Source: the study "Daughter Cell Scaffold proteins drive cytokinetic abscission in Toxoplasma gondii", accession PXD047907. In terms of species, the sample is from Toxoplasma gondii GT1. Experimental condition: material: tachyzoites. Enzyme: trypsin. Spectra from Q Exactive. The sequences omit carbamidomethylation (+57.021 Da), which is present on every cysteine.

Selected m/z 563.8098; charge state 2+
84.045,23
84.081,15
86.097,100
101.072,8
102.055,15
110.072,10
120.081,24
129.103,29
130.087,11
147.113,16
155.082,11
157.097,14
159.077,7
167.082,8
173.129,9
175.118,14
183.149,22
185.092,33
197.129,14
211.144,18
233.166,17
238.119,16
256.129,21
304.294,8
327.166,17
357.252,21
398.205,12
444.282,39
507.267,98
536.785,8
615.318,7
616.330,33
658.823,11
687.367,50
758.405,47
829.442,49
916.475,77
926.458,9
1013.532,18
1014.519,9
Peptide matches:
  IPSAAAGDSPIK - 99%
PTMs: none | Formula: C49H83N13O17 | Monoisotopic mass: 1125.6030 Da
Peak annotations: {"86.097": "immonium L/I", "507.267": "y11++", "916.475": "y10", "687.367": "y7", "829.442": "y9", "758.405": "y8", "444.282": "y4", "616.330": "y6", "185.092": "int. PS", "129.103": "y1-H2O", "183.149": "a2", "256.129": "int. PSA", "357.252": "y3", "211.144": "b2", "1013.532": "y11", "327.166": "int. PSAA", "147.113": "y1", "238.119": "int. PSA-H2O", "84.081": "immonium K-NH3", "157.097": "int. PS-CO", "398.205": "int. PSAAA", "130.087": "y1-NH3", "167.082": "int. PS-H2O", "159.077": "int. SA"}